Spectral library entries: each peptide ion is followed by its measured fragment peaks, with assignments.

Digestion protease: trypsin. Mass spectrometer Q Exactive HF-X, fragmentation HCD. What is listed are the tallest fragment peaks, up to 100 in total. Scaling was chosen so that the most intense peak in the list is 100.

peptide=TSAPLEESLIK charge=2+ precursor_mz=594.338
102.057 1 Imm-E
103.168 3
115.088 1
116.072 5
120.082 1
127.052 4
129.104 6 y1-18
130.088 5 y1-17
131.084 1 int. SA-28
136.077 8
141.104 6 int. AP-28
143.084 5
147.115 12 y1
159.079 1 int. SA
159.095 1
161.094 19 a2
169.100 5 int. AP
170.094 1
171.079 71 b2-18
175.121 3
183.152 17 int. PL-28
185.168 2
187.110 4
189.089 19 b2
197.096 4
198.090 3
211.147 10 int. PL
215.106 1
217.085 1 int. ES
228.137 2
242.116 42 b3-18
245.079 2
249.163 4
254.117 1
259.096 1 int. EE
260.127 4 b3
260.200 4 y2
272.128 1
282.184 2 int. APL
299.175 2
300.946 7
340.191 7 int. PLE
346.131 1 int. EES
373.283 3 y3
374.125 1
393.257 1
411.227 1 int. APLE
416.251 1 y7(2+)
416.956 1
417.013 1
441.203 2
455.771 2 y8-18(2+)
459.212 2 int. LEES
460.319 7 y4
464.777 100 y8(2+)
469.236 7 int. PLEE
500.296 13 y9(2+)
522.296 2
538.258 2
554.294 1
556.267 3 int. PLEES
563.315 2
572.299 2
584.324 1
589.363 9 y5
592.313 2
641.364 2
651.344 7
662.367 1
669.352 11 int. PLEESL
670.369 2
700.394 2 y6-18
703.382 2
712.420 2
714.351 5
718.407 31 y6
722.374 1
731.394 1
740.377 1
754.429 1
764.421 2
777.399 3
782.434 4
795.885 4
826.468 3
831.493 25 y7
841.470 1
910.523 1
925.525 1
928.546 72 y8
972.550 2
999.583 17 y9
1086.621 3 y10
ID confidence: high, 99%